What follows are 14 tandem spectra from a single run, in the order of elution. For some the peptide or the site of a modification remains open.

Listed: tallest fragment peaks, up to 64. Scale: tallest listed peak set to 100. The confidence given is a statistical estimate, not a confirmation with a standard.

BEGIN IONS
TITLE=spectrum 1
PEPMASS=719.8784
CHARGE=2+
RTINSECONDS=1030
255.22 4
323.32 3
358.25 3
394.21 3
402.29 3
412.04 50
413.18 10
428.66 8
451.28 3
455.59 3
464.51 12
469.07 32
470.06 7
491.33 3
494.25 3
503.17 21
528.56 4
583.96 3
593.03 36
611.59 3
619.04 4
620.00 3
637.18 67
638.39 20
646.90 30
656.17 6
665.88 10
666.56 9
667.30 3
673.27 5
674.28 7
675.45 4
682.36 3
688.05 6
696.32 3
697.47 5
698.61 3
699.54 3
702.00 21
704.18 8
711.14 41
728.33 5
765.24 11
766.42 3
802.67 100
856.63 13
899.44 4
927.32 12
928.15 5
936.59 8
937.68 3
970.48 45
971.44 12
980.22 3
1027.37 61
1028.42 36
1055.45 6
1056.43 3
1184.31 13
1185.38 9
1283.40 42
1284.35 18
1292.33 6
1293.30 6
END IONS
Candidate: [TMT6plex]-QTSQQPAGPPAQ
Confidence in the match: 0.99
Calculated monoisotopic mass: 1437.7415 Da
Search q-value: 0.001
Neutral mass: 1437.742 Da
Explained peaks: 412.04: y4, 413.18: y4 isotope, 469.07: y5, 470.06: y5 isotope, 637.18: y7, 656.17: b4-H2O, 674.28: b4, 675.45: b4 isotope, 711.14: p-H2O 2+, 765.24: y8, 766.42: y8 isotope, 899.44: b6, 970.48: b7, 971.44: b7 isotope, 1027.37: b8, 1028.42: b8 isotope

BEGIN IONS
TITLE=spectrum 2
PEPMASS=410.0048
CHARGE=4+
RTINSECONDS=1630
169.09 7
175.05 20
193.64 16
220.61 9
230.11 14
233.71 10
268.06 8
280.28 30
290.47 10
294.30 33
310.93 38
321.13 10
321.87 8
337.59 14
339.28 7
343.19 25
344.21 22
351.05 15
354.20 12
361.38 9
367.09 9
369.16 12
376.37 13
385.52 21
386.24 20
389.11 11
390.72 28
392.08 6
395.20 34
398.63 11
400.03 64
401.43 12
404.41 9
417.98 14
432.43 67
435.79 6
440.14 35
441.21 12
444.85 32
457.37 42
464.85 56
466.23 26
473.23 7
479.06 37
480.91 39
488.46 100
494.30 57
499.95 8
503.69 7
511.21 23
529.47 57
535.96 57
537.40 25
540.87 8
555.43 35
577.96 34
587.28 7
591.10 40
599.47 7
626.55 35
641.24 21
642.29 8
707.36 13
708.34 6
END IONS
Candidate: [TMT6plex]-RPPPPRPVAPPAR
Confidence in the match: 0.99
Calculated monoisotopic mass: 1635.9888 Da
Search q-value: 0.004
Protein: Synaptojanin-1 (Synj1, Q8CHC4)
Neutral mass: 1635.990 Da
Explained peaks: 175.05: y1, 193.64: b1 2+, 310.93: b6 3+, 339.28: b4 2+, 343.19: y3, 354.20: y7 2+, 386.24: b1, 400.03: b9 3+, 432.43: y8 2+ or b10 3+, 440.14: y4, 441.21: y4 isotope, 464.85: b11 3+, 466.23: b2-NH3 or b6 2+, 480.91: y9 2+, 488.46: b12 3+, 511.21: y5, 529.47: y10 2+, 577.96: y11 2+, 599.47: b9 2+, 626.55: y12 2+, 707.36: y7, 708.34: y7 isotope

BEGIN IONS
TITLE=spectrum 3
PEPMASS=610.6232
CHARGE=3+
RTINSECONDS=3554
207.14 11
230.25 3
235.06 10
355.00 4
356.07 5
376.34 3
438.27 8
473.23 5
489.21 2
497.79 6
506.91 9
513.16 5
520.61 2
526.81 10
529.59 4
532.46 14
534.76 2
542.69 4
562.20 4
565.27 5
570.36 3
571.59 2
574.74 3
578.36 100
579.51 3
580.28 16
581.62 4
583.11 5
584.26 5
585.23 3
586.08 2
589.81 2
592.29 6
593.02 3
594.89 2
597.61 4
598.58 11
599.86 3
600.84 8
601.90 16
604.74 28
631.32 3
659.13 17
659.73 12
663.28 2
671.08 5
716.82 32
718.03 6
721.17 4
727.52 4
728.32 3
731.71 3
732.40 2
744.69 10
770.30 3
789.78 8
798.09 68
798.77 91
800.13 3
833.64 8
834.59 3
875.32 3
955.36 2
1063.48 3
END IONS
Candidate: YAYDSAFHPDTGEK[TMT6plex]
Confidence in the match: 0.99
Calculated monoisotopic mass: 1828.8471 Da
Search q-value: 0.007
Protein: Sideroflexin-1 (Sfxn1, Q99JR1)
Neutral mass: 1828.848 Da
Explained peaks: 207.14: a2, 235.06: b2, 376.34: y1, 506.91: y7 2+, 513.16: b4, 526.81: b9 2+, 562.20: y3, 580.28: y8 2+, 584.26: b10 2+, 604.74: p-H2O 3+, 659.13: y10 2+, 716.82: y11 2+, 789.78: y12-H2O 2+ or y12-NH3 2+, 798.77: y12 2+, 955.36: b8

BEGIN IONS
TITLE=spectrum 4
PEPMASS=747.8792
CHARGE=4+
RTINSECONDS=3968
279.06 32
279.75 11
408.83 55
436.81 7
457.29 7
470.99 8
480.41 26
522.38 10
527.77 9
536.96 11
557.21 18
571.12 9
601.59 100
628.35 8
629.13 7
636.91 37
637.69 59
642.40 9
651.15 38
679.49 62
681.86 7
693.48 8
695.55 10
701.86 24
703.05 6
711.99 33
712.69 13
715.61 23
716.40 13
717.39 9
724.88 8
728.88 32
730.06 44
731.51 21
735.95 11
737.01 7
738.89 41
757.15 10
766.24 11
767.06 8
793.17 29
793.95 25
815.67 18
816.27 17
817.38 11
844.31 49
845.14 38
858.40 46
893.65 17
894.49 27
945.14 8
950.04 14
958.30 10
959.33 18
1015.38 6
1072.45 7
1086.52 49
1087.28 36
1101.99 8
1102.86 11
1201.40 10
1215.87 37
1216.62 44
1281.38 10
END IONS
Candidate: [TMT6plex]-RVQTASSIEVGVEEPASSDSGDERPR with an M+1 precursor
Confidence in the match: 0.99
Calculated monoisotopic mass: 2986.4795 Da
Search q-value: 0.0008
Protein: Serine/threonine-protein kinase WNK2 (Wnk2, Q3UH66)
Neutral mass: 2987.488 Da (M+1 peak)
Explained peaks: 408.83: y7 2+, 436.81: b6 2+, 457.29: a2, 480.41: b7 2+, 536.96: b8 2+, 557.21: y4, 601.59: b9 2+, 651.15: b10 2+, 679.49: b11 2+, 701.86: y13 2+, 728.88: b12 2+, 766.24: y14 2+, 816.27: y7 or y15 2+, 844.31: y16 2+, 858.40: b14 2+, 958.30: y18 2+, 1015.38: y19 2+, 1072.45: b8, 1086.52: b19 2+, 1101.99: y21 2+, 1215.87: b22 2+

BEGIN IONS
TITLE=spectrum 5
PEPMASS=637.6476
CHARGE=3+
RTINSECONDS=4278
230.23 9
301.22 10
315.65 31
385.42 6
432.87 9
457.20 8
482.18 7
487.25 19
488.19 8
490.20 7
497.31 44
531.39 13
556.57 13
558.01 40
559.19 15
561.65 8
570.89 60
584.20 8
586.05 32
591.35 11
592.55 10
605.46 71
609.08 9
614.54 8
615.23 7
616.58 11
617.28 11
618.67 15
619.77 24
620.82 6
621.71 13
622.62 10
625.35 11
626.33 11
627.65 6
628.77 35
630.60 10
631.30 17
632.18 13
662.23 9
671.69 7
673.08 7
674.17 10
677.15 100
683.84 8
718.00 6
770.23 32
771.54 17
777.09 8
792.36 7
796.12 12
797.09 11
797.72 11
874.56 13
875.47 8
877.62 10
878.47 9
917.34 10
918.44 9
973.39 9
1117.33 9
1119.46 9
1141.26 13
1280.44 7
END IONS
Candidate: [TMT6plex]-REDFSEFPDAGASPR with an M+1 precursor
Confidence in the match: 0.99
Calculated monoisotopic mass: 1908.9169 Da
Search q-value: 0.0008
Protein: Calmodulin-binding transcription activator 2 (Camta2, Q80Y50)
Neutral mass: 1909.921 Da (M+1 peak)
Explained peaks: 315.65: b3 2+, 385.42: y8 2+, 432.87: b5 2+, 487.25: y5 or a2, 497.31: b6 2+, 558.01: y6, 559.19: y6 isotope, 561.65: b7-H2O 2+, 570.89: b7 2+, 619.77: b8 2+, 631.30: p-H2O 3+, 673.08: y7, 677.15: b9 2+, 770.23: y8, 917.34: y9, 1280.44: y12

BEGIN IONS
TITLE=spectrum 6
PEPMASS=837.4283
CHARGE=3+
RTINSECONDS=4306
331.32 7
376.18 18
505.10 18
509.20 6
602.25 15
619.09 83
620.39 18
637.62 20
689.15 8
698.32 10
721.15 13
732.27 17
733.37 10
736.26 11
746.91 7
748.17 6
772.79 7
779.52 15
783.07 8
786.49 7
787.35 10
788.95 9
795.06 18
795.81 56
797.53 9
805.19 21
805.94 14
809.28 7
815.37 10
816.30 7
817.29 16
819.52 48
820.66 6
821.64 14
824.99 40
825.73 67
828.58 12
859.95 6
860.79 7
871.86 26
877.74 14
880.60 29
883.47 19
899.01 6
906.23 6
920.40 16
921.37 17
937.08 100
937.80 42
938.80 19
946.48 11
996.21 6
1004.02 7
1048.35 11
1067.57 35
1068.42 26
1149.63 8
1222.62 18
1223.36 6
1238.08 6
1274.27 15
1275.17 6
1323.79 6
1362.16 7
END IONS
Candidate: [TMT6plex]-TPETSGDVADASQTSTLNEK[TMT6plex] with an M+1 precursor
Confidence in the match: 0.90
Calculated monoisotopic mass: 2508.2597 Da
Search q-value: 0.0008
Protein: E3 ubiquitin-protein ligase MARCHF1 (Marchf1, Q6NZQ8)
Neutral mass: 2509.263 Da (M+1 peak)
Explained peaks: 376.18: y1, 505.10: y2, 602.25: y3-NH3 or b10 2+, 619.09: y3, 637.62: b11 2+, 732.27: y4, 733.37: y4 isotope, 795.81: b14 2+, 815.37: y5-H2O, 920.40: y6, 937.08: b17-H2O 2+, 1067.57: b19 2+, 1149.63: y8

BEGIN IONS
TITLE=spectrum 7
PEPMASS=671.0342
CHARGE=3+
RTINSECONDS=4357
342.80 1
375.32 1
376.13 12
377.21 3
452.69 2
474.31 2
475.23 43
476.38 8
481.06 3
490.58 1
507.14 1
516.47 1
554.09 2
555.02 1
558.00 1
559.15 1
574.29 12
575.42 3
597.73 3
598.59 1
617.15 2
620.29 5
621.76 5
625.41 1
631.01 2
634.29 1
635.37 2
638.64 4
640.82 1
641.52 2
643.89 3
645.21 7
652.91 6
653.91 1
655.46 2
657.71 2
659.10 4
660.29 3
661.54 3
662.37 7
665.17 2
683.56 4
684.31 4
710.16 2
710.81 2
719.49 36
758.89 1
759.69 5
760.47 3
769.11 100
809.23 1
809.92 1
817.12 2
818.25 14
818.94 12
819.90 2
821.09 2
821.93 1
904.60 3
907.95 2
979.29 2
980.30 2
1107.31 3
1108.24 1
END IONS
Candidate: [TMT6plex]-NYISNSAQSN[Deamidated]GAVVK[TMT6plex]
Confidence in the match: 0.95
Calculated monoisotopic mass: 2010.0788 Da
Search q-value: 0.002
Neutral mass: 2010.081 Da
Explained peaks: 376.13: y1, 377.21: y1 isotope, 452.69: y7 2+, 475.23: y2, 476.38: y2 isotope, 574.29: y3, 575.42: y3 isotope, 597.73: b9 2+, 620.29: b3, 652.91: y11 2+, 719.49: b12 2+, 769.11: b13 2+, 818.25: b14 2+, 1107.31: b8, 1108.24: b8 isotope

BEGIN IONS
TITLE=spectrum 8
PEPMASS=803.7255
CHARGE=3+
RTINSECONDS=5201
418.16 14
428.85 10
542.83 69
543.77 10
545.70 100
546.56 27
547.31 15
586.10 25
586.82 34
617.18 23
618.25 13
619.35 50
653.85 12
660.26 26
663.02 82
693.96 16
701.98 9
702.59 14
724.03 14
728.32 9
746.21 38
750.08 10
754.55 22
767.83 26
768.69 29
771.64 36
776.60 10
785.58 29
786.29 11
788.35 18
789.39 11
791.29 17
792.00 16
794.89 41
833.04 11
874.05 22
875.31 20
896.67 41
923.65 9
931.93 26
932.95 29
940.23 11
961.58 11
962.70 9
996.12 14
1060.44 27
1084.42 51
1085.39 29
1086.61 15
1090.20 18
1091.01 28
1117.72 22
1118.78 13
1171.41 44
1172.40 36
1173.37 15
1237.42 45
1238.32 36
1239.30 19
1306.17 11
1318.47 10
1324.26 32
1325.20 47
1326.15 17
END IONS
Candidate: [TMT6plex]-ASVGDSSQEFSPIQEAQQDR with an M+1 precursor
Confidence in the match: 0.99
Calculated monoisotopic mass: 2407.1455 Da
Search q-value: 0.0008
Protein: AP-4 complex accessory subunit RUSC2 (Rusc2, Q80U22)
Neutral mass: 2408.155 Da (M+1 peak)
Explained peaks: 418.16: y3, 542.83: y9 2+, 586.10: y10 2+, 617.18: y5, 619.35: b10 2+, 653.85: b11-H2O 2+, 663.02: b11 2+, 746.21: y6 or b6, 767.83: b13 2+, 788.35: y13 2+, 875.31: y15 2+, 896.67: b15 2+, 931.93: b16 2+, 932.95: y16 2+, 961.58: y17 2+, 996.12: b17 2+, 1084.42: y9, 1085.39: y9 isotope, 1117.72: b19 2+, 1171.41: y10, 1172.40: y10 isotope, 1237.42: b10, 1238.32: b10 isotope, 1318.47: y11

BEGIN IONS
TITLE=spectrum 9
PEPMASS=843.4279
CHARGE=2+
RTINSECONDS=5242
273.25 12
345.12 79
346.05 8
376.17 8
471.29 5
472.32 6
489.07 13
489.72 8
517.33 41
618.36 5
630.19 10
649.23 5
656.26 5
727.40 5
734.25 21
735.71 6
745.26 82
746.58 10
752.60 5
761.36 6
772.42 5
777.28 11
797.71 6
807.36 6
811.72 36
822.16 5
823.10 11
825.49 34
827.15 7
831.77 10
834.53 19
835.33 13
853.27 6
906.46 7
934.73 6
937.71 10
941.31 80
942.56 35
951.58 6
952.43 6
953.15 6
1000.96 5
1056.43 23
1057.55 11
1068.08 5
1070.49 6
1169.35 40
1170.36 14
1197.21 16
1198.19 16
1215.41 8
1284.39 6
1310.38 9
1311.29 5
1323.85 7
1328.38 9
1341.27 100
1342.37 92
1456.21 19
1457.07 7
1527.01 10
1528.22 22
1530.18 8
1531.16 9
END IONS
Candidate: [TMT6plex]-N[Deamidated]GDIDYC[Carbamidomethyl]ELK[TMT6plex]
Confidence in the match: 0.99
Calculated monoisotopic mass: 1684.8384 Da
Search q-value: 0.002
Neutral mass: 1684.841 Da
Explained peaks: 345.12: b1, 376.17: y1, 472.32: y2-NH3, 489.07: a3 or y2, 517.33: b3, 618.36: y3, 630.19: b4, 745.26: b5, 761.36: y4-NH3, 834.53: p-H2O 2+, 941.31: y5, 1056.43: y6, 1057.55: y6 isotope, 1169.35: y7, 1170.36: y7 isotope, 1197.21: b8, 1284.39: y8, 1310.38: b9, 1311.29: b9 isotope, 1341.27: y9, 1342.37: y9 isotope

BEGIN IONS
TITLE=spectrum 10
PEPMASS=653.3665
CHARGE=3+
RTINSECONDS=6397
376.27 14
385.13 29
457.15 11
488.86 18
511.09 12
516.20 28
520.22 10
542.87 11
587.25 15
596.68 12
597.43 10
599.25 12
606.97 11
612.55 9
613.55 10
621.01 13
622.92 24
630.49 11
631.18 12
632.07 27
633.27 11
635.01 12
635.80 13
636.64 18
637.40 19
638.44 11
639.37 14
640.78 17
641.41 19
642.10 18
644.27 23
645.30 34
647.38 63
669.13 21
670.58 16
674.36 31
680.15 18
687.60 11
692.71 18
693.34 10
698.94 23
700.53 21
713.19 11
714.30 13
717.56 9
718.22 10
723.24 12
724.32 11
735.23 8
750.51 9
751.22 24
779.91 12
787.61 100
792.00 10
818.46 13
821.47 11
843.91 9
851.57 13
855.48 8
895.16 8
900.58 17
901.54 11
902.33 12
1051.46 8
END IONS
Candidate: none found
Neutral mass: 1957.078 Da

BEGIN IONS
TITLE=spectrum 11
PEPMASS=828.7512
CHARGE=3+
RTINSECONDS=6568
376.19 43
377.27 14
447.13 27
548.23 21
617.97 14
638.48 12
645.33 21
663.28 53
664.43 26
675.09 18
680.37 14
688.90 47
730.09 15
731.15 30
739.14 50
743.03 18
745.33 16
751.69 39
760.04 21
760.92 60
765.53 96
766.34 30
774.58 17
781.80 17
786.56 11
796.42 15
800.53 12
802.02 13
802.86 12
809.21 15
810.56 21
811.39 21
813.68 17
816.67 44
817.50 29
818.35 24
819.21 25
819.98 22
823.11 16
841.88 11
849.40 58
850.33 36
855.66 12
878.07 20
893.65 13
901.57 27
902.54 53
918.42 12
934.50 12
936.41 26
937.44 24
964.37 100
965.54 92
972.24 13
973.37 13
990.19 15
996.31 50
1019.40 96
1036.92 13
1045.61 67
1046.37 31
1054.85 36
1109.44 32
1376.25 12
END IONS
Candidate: [TMT6plex]-EEYEALPEGQTASWDTAK[TMT6plex] with an M+1 precursor
Confidence in the match: 0.65
Alternatives: [TMT6plex]-EEYEALPEGQ[Deamidated]TASWDTAK[TMT6plex] (confidence 0.25)
Neutral mass: 2483.232 Da (M+1 peak)
Explained peaks (best match): 376.19: y1, 377.27: y1 isotope, 447.13: y2, 548.23: y3, 645.33: y4-H2O, 663.28: y4, 664.43: y4 isotope, 739.14: b11 2+, 765.53: b12-H2O 2+, 774.58: b12 2+, 816.67: y13 2+, 849.40: y5, 850.33: y5 isotope, 918.42: y6-H2O, 936.41: y6, 964.37: b6, 1019.40: b16 2+, 1045.61: b17-H2O 2+, 1054.85: b17 2+

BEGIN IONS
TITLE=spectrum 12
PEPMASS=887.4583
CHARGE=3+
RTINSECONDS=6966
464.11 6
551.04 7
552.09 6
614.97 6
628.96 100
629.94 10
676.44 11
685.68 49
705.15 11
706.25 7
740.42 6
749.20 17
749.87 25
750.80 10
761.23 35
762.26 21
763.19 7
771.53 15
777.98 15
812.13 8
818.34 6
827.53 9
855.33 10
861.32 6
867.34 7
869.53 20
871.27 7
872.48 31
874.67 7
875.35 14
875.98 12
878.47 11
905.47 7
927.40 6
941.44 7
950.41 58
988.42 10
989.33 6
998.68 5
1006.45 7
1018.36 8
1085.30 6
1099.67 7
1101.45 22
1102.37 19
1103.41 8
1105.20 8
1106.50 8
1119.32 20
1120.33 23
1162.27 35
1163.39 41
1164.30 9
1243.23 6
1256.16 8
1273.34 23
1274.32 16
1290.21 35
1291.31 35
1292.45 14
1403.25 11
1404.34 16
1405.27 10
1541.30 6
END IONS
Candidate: [TMT6plex]-SMQELSTIHIQGSEQPSLTTSR with an M+1 precursor
Confidence in the match: 0.50
Alternatives: [TMT6plex]-SMQELSTLHIQGSEQPSLTTSR with an M+1 precursor (confidence 0.50)
Neutral mass: 2659.353 Da (M+1 peak)
Explained peaks (best match): 464.11: y4, 628.96: b9 2+, 685.68: b10 2+, 705.15: b4, 749.87: b11 2+, 761.23: y7, 762.26: y7 isotope, 777.98: b12 2+, 827.53: y15 2+, 871.27: y8-H2O, 905.47: b6, 950.41: b15 2+, 1006.45: b7, 1018.36: y9, 1101.45: b8-H2O, 1105.20: y10, 1106.50: y20 2+, 1119.32: b8, 1162.27: y11, 1243.23: b21 2+, 1273.34: y12-NH3, 1274.32: y12-NH3 isotope, 1290.21: y12, 1291.31: y12 isotope, 1403.25: y13

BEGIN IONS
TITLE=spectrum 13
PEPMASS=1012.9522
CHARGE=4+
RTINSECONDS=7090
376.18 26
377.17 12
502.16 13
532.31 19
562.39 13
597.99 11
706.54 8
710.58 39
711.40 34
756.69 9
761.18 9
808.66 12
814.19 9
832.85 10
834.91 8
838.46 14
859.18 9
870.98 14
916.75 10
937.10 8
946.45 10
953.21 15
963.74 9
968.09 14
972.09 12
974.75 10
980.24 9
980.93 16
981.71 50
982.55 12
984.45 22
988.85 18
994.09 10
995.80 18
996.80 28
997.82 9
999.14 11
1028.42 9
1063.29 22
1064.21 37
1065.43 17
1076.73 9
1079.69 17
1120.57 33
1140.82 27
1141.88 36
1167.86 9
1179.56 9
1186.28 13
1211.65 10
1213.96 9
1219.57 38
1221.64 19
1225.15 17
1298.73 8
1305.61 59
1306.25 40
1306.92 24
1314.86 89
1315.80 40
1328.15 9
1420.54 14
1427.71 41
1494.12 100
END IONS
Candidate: [TMT6plex]-GPSSQEDESGGLEDS[Phospho]PDRGAC[Carbamidomethyl]STPEMPQFESVK[TMT6plex]
Confidence in the match: 0.45
Alternatives: [TMT6plex]-GPSS[Phospho]QEDESGGLEDSPDRGAC[Carbamidomethyl]STPEMPQFESVK[TMT6plex] (confidence 0.10); [TMT6plex]-GPS[Phospho]SQEDESGGLEDSPDRGAC[Carbamidomethyl]STPEMPQFESVK[TMT6plex] (confidence 0.10); [TMT6plex]-GPSSQEDES[Phospho]GGLEDSPDRGAC[Carbamidomethyl]STPEMPQFESVK[TMT6plex] (confidence 0.05)
Neutral mass: 4047.780 Da
Explained peaks (best match): 376.18: y1, 532.31: y7 2+, 562.39: y3, 597.99: y8 2+, 838.46: y5, 988.85: p-H3PO4 4+, 999.14: b17 2+, 1225.15: y20-H3PO4 2+, 1306.25: b23-H2O 2+, 1314.86: b24-H3PO4 2+ or b23 2+, 1420.54: y10

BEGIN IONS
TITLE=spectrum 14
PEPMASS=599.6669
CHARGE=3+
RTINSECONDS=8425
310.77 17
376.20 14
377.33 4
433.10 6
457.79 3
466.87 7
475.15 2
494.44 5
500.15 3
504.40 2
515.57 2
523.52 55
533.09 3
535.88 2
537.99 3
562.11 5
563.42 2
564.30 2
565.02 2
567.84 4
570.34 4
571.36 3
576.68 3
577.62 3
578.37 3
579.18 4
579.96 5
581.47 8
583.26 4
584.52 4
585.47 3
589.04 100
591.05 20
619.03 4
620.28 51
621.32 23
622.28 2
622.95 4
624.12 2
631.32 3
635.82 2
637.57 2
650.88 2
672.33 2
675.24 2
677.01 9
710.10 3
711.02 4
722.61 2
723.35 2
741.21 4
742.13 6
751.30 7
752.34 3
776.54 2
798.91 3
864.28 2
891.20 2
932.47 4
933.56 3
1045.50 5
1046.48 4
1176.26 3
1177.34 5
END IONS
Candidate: [TMT6plex]-SASC[Carbamidomethyl]SPIIMPFK[TMT6plex] with an M+1 precursor
Confidence in the match: 0.99
Calculated monoisotopic mass: 1794.9778 Da
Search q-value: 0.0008
Protein: Isoform 2 of Ensconsin (Map7, O88735-2)
Neutral mass: 1795.979 Da (M+1 peak)
Explained peaks: 310.77: y3 2+, 376.20: y1, 377.33: y1 isotope, 475.15: b3, 523.52: b8 2+ or y2, 537.99: y7 2+, 581.47: y8 2+, 589.04: b9 2+, 620.28: y3, 621.32: y3 isotope, 751.30: y4, 752.34: y4 isotope, 932.47: b7, 933.56: b7 isotope, 1045.50: b8, 1046.48: b8 isotope

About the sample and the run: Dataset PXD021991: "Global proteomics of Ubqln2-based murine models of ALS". The study's record names Homo sapiens and Mus musculus. Urea lysis, reduction/alkylation, methanol-chloroform precipitation, LysC/trypsin digestion, TMT10-plex labelling, basic-pH reversed-phase fractionation (12 fractions), nanoLC C18 with SPS-MS3 on an Orbitrap Fusion. Recorded for this sample: material: hippocampus; tmt channels: Ubqln2 knockout and wild type littermates mixed; method: TMT10-plex SPS-MS3, Orbitrap Fusion; fraction: 6. Protease: trypsin. Fragmentation type: CID. Fragments were measured at unit resolution, so match them within 0.5 m/z.